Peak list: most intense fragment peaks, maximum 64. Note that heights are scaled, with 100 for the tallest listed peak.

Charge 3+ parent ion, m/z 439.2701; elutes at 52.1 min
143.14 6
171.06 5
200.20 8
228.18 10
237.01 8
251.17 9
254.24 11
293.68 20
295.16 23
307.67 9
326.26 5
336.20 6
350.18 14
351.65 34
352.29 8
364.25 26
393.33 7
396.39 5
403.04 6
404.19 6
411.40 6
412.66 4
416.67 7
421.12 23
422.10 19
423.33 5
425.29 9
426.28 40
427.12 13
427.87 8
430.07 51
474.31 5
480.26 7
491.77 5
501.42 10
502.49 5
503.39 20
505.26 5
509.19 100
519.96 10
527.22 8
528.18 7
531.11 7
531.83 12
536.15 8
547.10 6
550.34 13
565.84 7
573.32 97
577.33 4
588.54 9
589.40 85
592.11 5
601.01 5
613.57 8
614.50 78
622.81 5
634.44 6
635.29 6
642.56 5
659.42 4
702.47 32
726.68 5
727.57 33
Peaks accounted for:
254.24 → y2
426.28 → y4
589.40 → y5
295.16 → y5++
702.47 → y6
351.65 → y6++
573.32 → y10++
501.42 → b5
251.17 → b5++
614.50 → b6
307.67 → b6++
727.57 → b7
364.25 → b7++
531.83 → b10++
143.14 → a2
427.12 → y4 iso1
Sequence: AVK[Label:13C(6)15N(2)]PPIIYGDVK[Label:13C(6)15N(2)], 99%
PTMs: a heavy SILAC label on K3 and a heavy SILAC label on K12; Formula: C50[13C]12H102N10[15N]4O16; Calculated mass: 1314.7882 Da; Cleavages seen: 6 of 11; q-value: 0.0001; Protein: 5-methyltetrahydropteroyltriglutamate--homocysteine methyltransferase (metE, A6QE38); Protein's organism: Staphylococcus aureus

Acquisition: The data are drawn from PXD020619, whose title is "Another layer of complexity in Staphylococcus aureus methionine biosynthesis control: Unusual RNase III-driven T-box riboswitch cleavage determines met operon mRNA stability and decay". Sample organism: Staphylococcus aureus subsp. aureus str. Newman. Proteolysis: trypsin. Fragmentation = CID. Fragment tolerance: 0.5 m/z.